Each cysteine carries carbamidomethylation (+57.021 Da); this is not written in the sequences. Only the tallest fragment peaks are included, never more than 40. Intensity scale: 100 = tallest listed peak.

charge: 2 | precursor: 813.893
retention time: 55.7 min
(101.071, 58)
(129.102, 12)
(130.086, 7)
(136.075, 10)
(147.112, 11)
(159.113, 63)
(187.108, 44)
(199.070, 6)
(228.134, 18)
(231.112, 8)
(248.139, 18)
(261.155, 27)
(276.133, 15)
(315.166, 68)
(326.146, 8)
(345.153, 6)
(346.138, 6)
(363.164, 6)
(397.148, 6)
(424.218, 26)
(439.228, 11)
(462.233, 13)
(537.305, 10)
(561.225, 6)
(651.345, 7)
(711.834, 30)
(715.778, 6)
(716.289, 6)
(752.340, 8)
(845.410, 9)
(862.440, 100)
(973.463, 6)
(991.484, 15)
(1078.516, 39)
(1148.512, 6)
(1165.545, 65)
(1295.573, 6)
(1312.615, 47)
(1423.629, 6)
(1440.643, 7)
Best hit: SVQFSSEPNNLYNK [0.99]
Modifications: none
Bonds covered: 11 of 13
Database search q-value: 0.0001
Observed mass: 1625.771 Da
Order not fixed by the main ion series: S1-V2, P8-N9
Peak labels: 101.07 -> Imm-Q, 129.10 -> y1-H2O, 130.09 -> y1-NH3, 136.08 -> Imm-Y, 147.11 -> y1, 159.11 -> a2, 187.11 -> b2, 228.13 -> internal VQ, 248.14 -> internal QF-CO, 261.16 -> y2, 276.13 -> internal QF, 315.17 -> b3, 326.15 -> internal PNN, 345.15 -> internal QFS-H2O, 363.16 -> internal QFS, 424.22 -> y3, 439.23 -> internal PNNL, 462.23 -> b4, 537.31 -> y4, 651.35 -> y5, 711.83 -> y12-H2O²⁺, 845.41 -> y7-NH3, 862.44 -> y7, 973.46 -> y8-H2O, 991.48 -> y8, 1078.52 -> y9, 1148.51 -> y10-NH3, 1165.55 -> y10, 1312.62 -> y11

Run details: organism=Marchantia polymorpha. The proteins were cleaved with trypsin. Instrument: Q Exactive Plus, HCD.